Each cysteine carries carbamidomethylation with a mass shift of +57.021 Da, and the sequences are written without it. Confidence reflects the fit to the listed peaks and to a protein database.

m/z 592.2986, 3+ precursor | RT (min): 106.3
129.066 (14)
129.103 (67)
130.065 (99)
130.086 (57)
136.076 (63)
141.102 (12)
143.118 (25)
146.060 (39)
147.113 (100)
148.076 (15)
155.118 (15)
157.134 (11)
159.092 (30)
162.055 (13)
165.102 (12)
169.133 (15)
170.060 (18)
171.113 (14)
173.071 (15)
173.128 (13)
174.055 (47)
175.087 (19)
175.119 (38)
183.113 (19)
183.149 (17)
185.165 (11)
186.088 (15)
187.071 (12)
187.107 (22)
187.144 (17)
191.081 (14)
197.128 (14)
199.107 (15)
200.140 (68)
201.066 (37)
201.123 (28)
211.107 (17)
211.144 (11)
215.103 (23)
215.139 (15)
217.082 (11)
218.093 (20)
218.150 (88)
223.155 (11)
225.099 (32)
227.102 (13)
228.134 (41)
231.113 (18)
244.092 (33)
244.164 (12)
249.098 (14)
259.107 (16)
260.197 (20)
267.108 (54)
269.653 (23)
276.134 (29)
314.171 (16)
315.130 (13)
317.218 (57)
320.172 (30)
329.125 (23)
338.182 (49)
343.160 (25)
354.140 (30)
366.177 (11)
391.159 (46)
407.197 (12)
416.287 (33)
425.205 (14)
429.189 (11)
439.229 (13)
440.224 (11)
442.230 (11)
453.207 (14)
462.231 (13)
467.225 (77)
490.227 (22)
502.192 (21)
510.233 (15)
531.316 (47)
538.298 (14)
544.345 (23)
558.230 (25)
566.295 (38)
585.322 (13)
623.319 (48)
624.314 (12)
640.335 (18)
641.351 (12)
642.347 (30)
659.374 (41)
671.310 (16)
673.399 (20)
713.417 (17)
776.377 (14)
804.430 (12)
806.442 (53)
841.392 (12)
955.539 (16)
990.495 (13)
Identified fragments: 147.113 = y1, 218.150 = y2, 317.218 = y3, 416.287 = y4, 531.316 = y5, 659.374 = y6, 806.442 = y7, 201.123 = b2, 338.182 = b3, 467.225 = b4, 566.295 = b5, 623.319 = b6, 841.392 = b7, 129.103 = y1-H2O, 130.086 = y1-NH3, 200.140 = y2-H2O, 642.347 = y6-NH3, 183.113 = b2-H2O, 320.172 = b3-H2O, 173.128 = a2, 439.229 = a4, 538.298 = a5, 314.171 = int(DVV), 343.160 = int(QDV), 354.140 = int(SHE), 366.177 = int(HEV), 391.159 = int(FQD), 442.230 = int(QDVV), 453.207 = int(SHEV), 490.227 = int(FQDV), 159.092 = Imm-W
Putative peptide: LSHEVGW(+31.99)QFQDVVAK
Probability: 0.90
Molecular formula: C80H119N21O25; Calculated monoisotopic mass: 1773.8686 Da; Mass error: +3.0 ppm; Matched intensity: 46%; Backbone bonds with an ion: 13 of 14; From protein: Large ribosomal subunit protein uL13 (rpl-13A, Q27389); Organism: Caenorhabditis elegans; Observed mass: 1773.874 Da

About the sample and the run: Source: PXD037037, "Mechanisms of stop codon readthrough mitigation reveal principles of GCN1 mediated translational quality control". Species listed for the study: Caenorhabditis elegans and Homo sapiens. Proteolysis: trypsin. Recorded with HCD fragmentation (instrument: Q Exactive HF).